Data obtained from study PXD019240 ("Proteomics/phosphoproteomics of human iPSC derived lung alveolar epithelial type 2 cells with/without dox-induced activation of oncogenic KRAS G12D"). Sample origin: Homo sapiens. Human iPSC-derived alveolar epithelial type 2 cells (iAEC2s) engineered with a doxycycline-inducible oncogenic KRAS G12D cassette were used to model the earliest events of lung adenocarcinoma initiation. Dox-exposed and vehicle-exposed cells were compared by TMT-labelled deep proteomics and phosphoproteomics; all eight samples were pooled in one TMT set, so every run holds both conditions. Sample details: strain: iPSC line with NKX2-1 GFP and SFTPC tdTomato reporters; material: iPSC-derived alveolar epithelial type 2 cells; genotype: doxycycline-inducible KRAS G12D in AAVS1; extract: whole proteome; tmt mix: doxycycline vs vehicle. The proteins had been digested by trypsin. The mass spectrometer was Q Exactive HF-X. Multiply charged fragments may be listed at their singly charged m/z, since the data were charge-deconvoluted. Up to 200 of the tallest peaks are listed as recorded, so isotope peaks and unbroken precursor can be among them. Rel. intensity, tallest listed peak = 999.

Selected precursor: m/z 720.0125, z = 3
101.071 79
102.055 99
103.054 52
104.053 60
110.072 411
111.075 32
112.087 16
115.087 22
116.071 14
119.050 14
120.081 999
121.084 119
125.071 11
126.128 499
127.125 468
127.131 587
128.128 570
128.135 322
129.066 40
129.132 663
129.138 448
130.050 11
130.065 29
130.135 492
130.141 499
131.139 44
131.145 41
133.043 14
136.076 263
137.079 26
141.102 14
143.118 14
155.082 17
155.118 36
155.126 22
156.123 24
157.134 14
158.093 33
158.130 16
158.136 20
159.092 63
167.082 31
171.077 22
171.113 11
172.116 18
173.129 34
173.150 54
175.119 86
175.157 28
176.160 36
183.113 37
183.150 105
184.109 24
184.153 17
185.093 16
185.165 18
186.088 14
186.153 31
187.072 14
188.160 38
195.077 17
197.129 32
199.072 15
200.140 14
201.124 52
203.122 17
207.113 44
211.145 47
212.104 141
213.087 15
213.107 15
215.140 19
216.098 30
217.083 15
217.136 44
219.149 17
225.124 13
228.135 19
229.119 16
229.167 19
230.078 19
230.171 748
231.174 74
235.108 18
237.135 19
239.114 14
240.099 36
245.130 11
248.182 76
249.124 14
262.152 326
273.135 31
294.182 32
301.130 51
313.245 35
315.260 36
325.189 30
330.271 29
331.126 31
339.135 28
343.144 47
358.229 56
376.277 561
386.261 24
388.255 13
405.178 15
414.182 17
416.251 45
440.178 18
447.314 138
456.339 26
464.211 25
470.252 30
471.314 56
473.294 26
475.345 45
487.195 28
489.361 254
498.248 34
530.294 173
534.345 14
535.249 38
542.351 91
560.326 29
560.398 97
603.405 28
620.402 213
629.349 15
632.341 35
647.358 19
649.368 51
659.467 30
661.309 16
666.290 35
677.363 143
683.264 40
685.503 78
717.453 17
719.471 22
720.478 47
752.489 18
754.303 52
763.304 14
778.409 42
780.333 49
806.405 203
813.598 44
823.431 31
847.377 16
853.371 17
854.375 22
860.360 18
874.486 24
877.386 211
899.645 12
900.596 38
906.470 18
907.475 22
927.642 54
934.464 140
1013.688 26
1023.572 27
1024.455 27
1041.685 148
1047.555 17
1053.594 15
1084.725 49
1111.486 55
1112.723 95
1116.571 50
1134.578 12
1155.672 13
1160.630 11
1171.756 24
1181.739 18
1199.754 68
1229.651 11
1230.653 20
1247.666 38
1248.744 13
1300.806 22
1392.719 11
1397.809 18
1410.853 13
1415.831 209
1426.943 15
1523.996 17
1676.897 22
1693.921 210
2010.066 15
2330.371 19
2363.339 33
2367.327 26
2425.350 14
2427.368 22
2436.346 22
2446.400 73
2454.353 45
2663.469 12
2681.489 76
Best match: (+229.16)-WNFEQISFPNMASDSR, probability 99%
Modifications: a TMT 6/10/11-plex tag on the N-terminus; Chemical formula: C93[13C]4H141N24[15N]O29S; Mass error: +0.2 ppm; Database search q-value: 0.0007; Protein match: tRNA-splicing endonuclease subunit Sen54 (TSEN54, Q7Z6J9); Position in protein: 296-311; Order not fixed by the main ion series: S13-D14
Labelled peaks:
- imm(Q), 101.071
- imm(E), 102.055
- imm(M), 104.053
- imm(R-NH3), 112.087
- imm(F), 120.081
- imm(F) iso1, 121.084
- reporter, 126.128
- reporter, 127.125
- reporter, 127.131
- reporter, 128.128
- reporter, 128.135
- reporter, 129.132
- reporter, 129.138
- reporter, 130.135
- reporter, 130.141
- reporter, 131.139
- reporter, 131.145
- y1-NH3, 158.093
- imm(W), 159.092
- y1, 175.119
- cleaved tag, 230.171
- cleaved tag iso1, 231.174
- y2, 262.152
- internal PNM, 343.144
- a1, 388.255
- internal FEQ, 405.178
- internal PNMA, 414.182
- b1, 416.251
- y4, 464.211
- b2, 530.294
- y5, 535.249
- a3, 649.368
- y6, 666.290
- b3, 677.363
- y7-NH3, 763.304
- a4, 778.409
- y7, 780.333
- b4, 806.405
- y8-NH3, 860.360
- y8, 877.386
- a5, 906.470
- b5, 934.464
- y9, 1024.455
- b6, 1047.555
- y10, 1111.486
- b7-H2O, 1116.571
- b7, 1134.578